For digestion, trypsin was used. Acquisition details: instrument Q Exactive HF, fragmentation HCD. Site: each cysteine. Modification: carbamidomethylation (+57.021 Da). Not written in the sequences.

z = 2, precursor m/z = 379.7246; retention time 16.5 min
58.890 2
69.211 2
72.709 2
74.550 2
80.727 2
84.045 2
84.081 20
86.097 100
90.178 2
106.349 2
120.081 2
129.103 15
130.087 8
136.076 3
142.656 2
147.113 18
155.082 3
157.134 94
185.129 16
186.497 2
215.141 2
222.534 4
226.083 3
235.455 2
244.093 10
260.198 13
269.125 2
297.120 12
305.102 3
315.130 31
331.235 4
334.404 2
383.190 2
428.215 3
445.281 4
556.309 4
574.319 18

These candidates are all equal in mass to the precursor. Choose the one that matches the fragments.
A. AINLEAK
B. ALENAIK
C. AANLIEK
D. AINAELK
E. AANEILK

Choice B (ALENAIK). The counts of b and y ions that match are 3 for A, 7 for B, 1 for C, 4 for D and 2 for E.

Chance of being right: 0.99
Annotated peaks:
84.045 E-H2O immonium
84.081 K-NH3 immonium
86.097 L/I immonium
129.103 y1-H2O
130.087 y1-NH3
147.113 y1
157.134 a2
185.129 b2
226.083 EN-H2O internal
244.093 EN internal
260.198 y2
297.120 ENA-H2O internal
315.130 ENA internal
331.235 y3
428.215 b4
445.281 y4
556.309 y5-H2O
574.319 y5